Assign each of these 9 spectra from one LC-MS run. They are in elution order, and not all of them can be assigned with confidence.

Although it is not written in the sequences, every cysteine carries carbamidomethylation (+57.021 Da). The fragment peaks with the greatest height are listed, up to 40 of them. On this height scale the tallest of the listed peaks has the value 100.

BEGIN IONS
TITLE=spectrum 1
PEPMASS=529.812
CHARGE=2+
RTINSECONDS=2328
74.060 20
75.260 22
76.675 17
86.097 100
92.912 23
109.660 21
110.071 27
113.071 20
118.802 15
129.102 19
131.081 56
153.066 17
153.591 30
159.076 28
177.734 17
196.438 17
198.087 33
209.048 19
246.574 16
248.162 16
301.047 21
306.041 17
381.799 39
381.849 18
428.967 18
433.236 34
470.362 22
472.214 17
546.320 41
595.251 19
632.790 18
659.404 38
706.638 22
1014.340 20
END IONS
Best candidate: GTGALLLNATK, probability 99%
Modifications: none
Monoisotopic mass: 1057.6132 Da
Protein's organism: Nitrospira moscoviensis
Precursor neutral mass: 1057.609 Da
Stretches of unproven order: G1-T2, G3-L5, N8-A9, T10-K11
Fragment annotation: 86.097 -> imm(L/I), 131.081 -> a2, 546.320 -> y5, 659.404 -> y6, 433.236 -> y4, 198.087 -> b3-H2O, 159.076 -> b2, 74.060 -> imm(T), 129.102 -> y1-H2O, 248.162 -> y2

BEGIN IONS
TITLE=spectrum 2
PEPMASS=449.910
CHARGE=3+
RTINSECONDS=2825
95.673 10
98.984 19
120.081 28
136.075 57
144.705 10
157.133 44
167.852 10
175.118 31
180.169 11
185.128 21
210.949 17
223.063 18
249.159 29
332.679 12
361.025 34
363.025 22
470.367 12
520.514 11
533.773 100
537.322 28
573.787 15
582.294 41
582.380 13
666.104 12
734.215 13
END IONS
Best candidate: LAPPSFFRQER, probability 90%
Modifications: none
Monoisotopic mass: 1346.7095 Da
Protein's organism: Nitrospira moscoviensis
Precursor neutral mass: 1346.708 Da
Stretches of unproven order: L1-A2, P4-E10
Fragment annotation: 533.773 -> y8²⁺, 157.133 -> a2, 582.294 -> y9²⁺, 175.118 -> y1, 120.081 -> imm(F), 185.128 -> b2, 573.787 -> y9-NH3²⁺

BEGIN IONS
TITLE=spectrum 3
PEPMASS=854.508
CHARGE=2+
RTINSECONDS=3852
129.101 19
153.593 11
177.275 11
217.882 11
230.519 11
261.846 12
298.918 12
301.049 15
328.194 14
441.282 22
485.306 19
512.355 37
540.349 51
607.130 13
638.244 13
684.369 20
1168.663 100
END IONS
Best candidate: KAGAIVPPTFGALGPAIK, probability 60%
Precursor neutral mass: 1707.001 Da
Fragment annotation: 1168.663 -> y12, 540.349 -> b6, 512.355 -> a6, 441.282 -> b5, 485.306 -> y5, 129.101 -> y1-H2O, 328.194 -> b4

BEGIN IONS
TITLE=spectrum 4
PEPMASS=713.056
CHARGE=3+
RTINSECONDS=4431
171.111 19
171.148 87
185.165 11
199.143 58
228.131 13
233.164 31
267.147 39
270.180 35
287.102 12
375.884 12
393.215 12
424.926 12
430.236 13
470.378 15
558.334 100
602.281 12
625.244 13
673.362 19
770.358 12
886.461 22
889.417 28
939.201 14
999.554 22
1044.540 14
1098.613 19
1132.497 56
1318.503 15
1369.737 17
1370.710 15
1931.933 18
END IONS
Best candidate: VVAVGDQVEAAVLNVDPASRK, probability 90%
Modifications: none
Monoisotopic mass: 2136.1539 Da
Protein's organism: Nitrospira moscoviensis
Precursor neutral mass: 2136.146 Da
Stretches of unproven order: V4-V8, E9-A11, L13-V15, P17-K21
Fragment annotation: 558.334 -> y5, 171.148 -> a2, 199.143 -> b2, 270.180 -> b3, 999.554 -> y9, 171.111 -> internal-VA, 1098.613 -> y10, 673.362 -> y6, 1369.737 -> y13, 228.131 -> internal-QV

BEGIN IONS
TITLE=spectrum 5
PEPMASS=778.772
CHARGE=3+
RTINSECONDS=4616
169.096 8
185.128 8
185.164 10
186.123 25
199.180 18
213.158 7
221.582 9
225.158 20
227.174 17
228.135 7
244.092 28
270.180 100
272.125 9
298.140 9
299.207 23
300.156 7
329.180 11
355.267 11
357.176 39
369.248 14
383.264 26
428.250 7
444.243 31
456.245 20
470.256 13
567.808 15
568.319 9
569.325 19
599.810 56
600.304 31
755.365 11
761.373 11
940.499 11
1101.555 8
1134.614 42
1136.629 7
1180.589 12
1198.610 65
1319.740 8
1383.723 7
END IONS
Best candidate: GVLIVGDALIGKPPGSVGM(+15.99)LPAEK, probability 90%
Modifications: oxidation on M19
Monoisotopic mass: 2333.3029 Da
Protein's organism: Nitrospira moscoviensis
Precursor neutral mass: 2333.294 Da
Stretches of unproven order: G1-L3, V5-I10, G11-K12, P14-L20, P21-K24
Fragment annotation: 270.180 -> b3, 1198.610 -> y12, 599.810 -> y12²⁺, 1134.614 -> y12-CH4SO, 357.176 -> internal-GDAL, 444.243 -> y4, 244.092 -> internal-GDA, 383.264 -> b4, 186.123 -> internal-GK, 299.207 -> internal-IGK, 199.180 -> internal-LI-CO, 227.174 -> internal-LI, 567.808 -> y12-CH4SO²⁺, 1180.589 -> y12-H2O, 329.180 -> y3-H2O, 940.499 -> y10-CH4SO, 355.267 -> a4, 185.164 -> internal-VL-CO, 298.140 -> internal-PAE, 272.125 -> internal-VGD, 169.096 -> internal-PA, 185.128 -> internal-AL, 1101.555 -> y11, 1383.723 -> y14, 300.156 -> internal-DAL, 213.158 -> internal-VL

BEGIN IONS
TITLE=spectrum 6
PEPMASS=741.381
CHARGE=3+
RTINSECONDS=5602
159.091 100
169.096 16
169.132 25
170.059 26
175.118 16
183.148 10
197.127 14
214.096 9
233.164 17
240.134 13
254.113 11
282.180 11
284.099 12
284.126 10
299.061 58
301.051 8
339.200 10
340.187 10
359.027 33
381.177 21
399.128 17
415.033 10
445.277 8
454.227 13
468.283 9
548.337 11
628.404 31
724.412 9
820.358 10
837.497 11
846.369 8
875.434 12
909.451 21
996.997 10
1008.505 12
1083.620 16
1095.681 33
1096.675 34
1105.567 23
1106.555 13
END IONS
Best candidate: WVAQGYDVVVPVASCSLMLK, probability 60%
Precursor neutral mass: 2221.121 Da
Fragment annotation: 159.091 -> imm(W), 1105.567 -> y10, 909.451 -> y8, 1008.505 -> y9, 820.358 -> b7

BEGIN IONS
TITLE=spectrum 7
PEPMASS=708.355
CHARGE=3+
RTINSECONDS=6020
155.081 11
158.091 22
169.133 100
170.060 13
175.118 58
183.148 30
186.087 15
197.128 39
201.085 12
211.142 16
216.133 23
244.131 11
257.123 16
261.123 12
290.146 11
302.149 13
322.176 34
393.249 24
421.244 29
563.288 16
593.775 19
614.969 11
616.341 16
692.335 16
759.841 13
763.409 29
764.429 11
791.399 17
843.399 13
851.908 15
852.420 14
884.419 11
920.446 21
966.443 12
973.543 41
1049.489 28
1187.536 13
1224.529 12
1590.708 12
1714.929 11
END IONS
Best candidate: (-17.03)-QLPVLAFANHEEVETWTR, probability 99%
Modifications: cyclisation to pyroglutamate on the N-terminus
Monoisotopic mass: 2122.0484 Da
Protein's organism: Nitrospira moscoviensis
Precursor neutral mass: 2122.043 Da
Stretches of unproven order: Q1-P3, L5-A6, F7-N9, T15-T17
Fragment annotation: 175.118 -> y1, 197.128 -> a2, 322.176 -> b3, 183.148 -> internal-LP-CO, 421.244 -> b4, 1049.489 -> y8, 393.249 -> a4, 158.091 -> y1-NH3, 920.446 -> y7, 593.775 -> y9²⁺, 791.399 -> y6, 692.335 -> y5, 563.288 -> y4, 211.142 -> internal-LP, 186.087 -> internal-AN, 851.908 -> y14²⁺, 759.841 -> y12²⁺, 843.399 -> y14-NH3²⁺, 966.443 -> b17-NH3²⁺

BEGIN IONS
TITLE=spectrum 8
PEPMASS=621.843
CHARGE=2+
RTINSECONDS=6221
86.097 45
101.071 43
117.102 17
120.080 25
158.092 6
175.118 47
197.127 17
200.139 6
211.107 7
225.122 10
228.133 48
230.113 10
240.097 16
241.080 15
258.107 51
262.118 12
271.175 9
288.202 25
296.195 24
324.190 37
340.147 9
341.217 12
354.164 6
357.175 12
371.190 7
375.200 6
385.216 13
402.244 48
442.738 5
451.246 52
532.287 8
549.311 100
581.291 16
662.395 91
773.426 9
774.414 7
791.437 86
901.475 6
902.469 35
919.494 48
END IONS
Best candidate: (-17.03)-QLVQELFNLR, probability 99%
Modifications: cyclisation to pyroglutamate on the N-terminus
Monoisotopic mass: 1241.6768 Da
Protein's organism: Nitrospira moscoviensis
Precursor neutral mass: 1241.671 Da
Stretches of unproven order: Q1-L2
Fragment annotation: 549.311 -> y4, 662.395 -> y5, 791.437 -> y6, 451.246 -> y7-H2O²⁺, 258.107 -> internal-QE, 402.244 -> y3, 919.494 -> y7, 228.133 -> internal-VQ, 175.118 -> y1, 86.097 -> imm(L/I), 101.071 -> imm(Q), 324.190 -> b3, 902.469 -> y7-NH3, 288.202 -> y2, 120.080 -> imm(F), 296.195 -> a3, 197.127 -> a2, 581.291 -> b5, 240.097 -> internal-QE-H2O, 385.216 -> y3-NH3, 357.175 -> internal-VQE, 341.217 -> internal-LVQ, 262.118 -> internal-FN, 225.122 -> b2, 230.113 -> internal-QE-CO, 773.426 -> y6-H2O, 271.175 -> y2-NH3, 532.287 -> y4-NH3, 371.190 -> internal-QEL, 774.414 -> y6-NH3, 158.092 -> y1-NH3, 200.139 -> internal-VQ-CO, 375.200 -> internal-LFN

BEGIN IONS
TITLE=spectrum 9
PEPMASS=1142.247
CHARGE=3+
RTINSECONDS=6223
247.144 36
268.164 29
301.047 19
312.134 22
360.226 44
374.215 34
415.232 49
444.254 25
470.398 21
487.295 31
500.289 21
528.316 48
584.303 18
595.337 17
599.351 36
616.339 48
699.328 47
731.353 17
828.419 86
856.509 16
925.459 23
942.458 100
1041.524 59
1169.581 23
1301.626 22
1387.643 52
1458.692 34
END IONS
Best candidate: VFLASVPGALSASDPLAQELASMQVNPDELAQR, probability 90%
Modifications: none
Monoisotopic mass: 3423.7344 Da
Protein's organism: Nitrospira moscoviensis
Precursor neutral mass: 3423.719 Da
Stretches of unproven order: V1-F2, A4-L20, S22-M23, A31-R33
Fragment annotation: 942.458 -> y8, 828.419 -> y7, 1041.524 -> y9, 1387.643 -> y12, 616.339 -> y5, 360.226 -> b3, 599.351 -> b6-H2O, 247.144 -> b2, 374.215 -> y3, 1458.692 -> y13, 487.295 -> y4, 1169.581 -> y10, 500.289 -> b5-H2O, 731.353 -> y6

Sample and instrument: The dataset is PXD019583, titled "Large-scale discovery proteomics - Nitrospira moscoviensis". The sample originates from Nitrospira moscoviensis. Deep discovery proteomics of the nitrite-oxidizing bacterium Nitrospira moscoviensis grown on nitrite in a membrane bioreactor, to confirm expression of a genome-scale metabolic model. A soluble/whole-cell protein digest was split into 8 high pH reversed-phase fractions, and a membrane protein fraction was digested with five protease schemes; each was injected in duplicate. The sample: run type: fraction series; strain: M-1; genome: NZ_CP011801.1; material: cells; medium: NOB mineral salts medium with nitrite; setting: membrane bioreactor, steady state; extract: soluble protein fraction, high pH reversed-phase fractionated; fraction: high pH fraction 7. Proteins were proteolysed with trypsin. The mass spectrometer used for acquisition was Q Exactive.